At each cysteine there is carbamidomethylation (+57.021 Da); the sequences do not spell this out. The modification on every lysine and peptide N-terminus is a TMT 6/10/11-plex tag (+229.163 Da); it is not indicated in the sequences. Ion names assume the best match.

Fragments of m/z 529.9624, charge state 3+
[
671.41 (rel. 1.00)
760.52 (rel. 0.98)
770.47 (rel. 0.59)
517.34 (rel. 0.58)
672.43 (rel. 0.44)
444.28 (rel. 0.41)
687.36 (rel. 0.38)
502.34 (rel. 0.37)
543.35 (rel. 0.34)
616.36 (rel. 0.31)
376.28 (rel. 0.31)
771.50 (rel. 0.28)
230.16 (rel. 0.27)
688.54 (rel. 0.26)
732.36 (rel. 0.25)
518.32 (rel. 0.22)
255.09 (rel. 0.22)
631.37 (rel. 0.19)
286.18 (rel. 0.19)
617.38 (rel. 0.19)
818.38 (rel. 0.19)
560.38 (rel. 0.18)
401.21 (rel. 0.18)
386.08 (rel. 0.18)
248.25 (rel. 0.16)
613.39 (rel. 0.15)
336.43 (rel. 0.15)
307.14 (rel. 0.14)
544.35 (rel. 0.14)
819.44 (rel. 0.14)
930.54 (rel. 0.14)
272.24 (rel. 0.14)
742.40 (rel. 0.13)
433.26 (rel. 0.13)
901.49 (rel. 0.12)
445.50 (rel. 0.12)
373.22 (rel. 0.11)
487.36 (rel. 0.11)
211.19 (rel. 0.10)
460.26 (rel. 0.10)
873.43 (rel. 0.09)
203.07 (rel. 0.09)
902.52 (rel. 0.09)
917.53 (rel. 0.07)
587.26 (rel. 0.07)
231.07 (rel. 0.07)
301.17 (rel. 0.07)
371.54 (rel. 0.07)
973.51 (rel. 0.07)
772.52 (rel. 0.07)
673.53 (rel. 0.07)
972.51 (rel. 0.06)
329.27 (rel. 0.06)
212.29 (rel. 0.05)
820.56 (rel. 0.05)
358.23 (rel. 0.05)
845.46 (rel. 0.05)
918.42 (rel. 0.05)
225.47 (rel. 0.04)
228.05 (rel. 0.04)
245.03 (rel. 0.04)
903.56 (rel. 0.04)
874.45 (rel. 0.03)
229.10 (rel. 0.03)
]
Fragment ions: y2 at 272.24, a1 at 301.17, b1 at 329.27, y3 at 373.22, b2 at 444.28, y4 at 460.26, y5 at 517.34, y5 13C at 518.32, b3 at 543.35, b3 13C at 544.35, y6 at 616.36, b4 at 671.41, b4 13C at 672.43, y7 at 687.36, b5 at 770.47, b5 13C at 771.50, y8 at 818.38, b6 at 901.49, b6 13C at 902.52, y9 at 917.53, y9 13C at 918.42, b7 at 972.51
Shortlist:
1. VDVQVMAVGSTPR - 99%
Chemical formula: C65[13C]4H119N18[15N]O21S
Calculated monoisotopic mass: 1586.8653 Da
Explained intensity: 48%
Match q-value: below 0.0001
Organism: Mus musculus
Observed mass: 1586.865 Da
Order taken from the database: P12-R13

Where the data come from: Sample origin: Mus musculus. The digesting enzyme was trypsin. MS instrument: Orbitrap Eclipse. The fragment scans are low resolution (about ±0.5 m/z).